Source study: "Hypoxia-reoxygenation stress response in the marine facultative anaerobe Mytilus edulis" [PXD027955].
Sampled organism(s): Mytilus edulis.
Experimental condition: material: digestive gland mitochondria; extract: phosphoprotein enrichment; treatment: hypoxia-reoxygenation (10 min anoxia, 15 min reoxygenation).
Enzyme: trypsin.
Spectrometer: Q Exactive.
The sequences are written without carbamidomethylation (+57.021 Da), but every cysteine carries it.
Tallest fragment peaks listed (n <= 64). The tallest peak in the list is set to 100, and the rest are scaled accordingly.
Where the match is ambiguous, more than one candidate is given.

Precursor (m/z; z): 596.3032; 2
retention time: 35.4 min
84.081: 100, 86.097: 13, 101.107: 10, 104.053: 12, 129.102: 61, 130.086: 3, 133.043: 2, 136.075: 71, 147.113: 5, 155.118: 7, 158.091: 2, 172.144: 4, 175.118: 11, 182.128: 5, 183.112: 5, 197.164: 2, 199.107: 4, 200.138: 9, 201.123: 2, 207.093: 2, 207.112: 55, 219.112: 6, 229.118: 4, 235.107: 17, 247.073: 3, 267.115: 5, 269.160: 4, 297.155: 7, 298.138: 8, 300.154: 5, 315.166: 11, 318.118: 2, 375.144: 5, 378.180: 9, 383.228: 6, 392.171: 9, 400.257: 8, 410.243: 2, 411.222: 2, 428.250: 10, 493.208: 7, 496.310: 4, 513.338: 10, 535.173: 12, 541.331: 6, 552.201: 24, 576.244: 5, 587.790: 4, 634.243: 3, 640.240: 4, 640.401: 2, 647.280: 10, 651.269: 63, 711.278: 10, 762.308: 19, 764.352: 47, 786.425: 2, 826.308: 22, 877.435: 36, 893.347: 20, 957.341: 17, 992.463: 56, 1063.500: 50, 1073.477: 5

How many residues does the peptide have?
10 residues long.

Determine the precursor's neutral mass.
From (m/z − 1.00728) × 2 we get 1190.592 Da.

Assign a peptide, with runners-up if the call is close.
KADLIVCGCR - 99%

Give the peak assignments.
immonium K-NH3 (84.081), immonium L/I (86.097), a1 (101.107), immonium C(cam) (133.043), y1-NH3 (158.091), a2 (172.144), y1 (175.118), b2-H2O (182.128), b2-NH3 (183.112), b2 (200.138), int DL-CO (201.123), int DL (229.118), b3-H2O (297.155), b3-NH3 (298.138), int ADL (300.154), b3 (315.166), y3-NH3 (375.144), y3 (392.171), a4 (400.257), b4-H2O (410.243), b4-NH3 (411.222), b4 (428.250), a5 (513.338), y4-NH3 (535.173), b5 (541.331), y4 (552.201), p-NH3++ (587.790), y5-NH3 (634.243), b6 (640.401), y5 (651.269), y6 (764.352), y7 (877.435), y8 (992.463), y9 (1063.500)
Apparently also in the isolation window: AYMDAM(+15.99)DCAK (2+), giving y1 (147.113), b2 (235.107), y3 (378.180), y4 (493.208), y5 (640.240), y6 (711.278), y7 (826.308), y8 (957.341)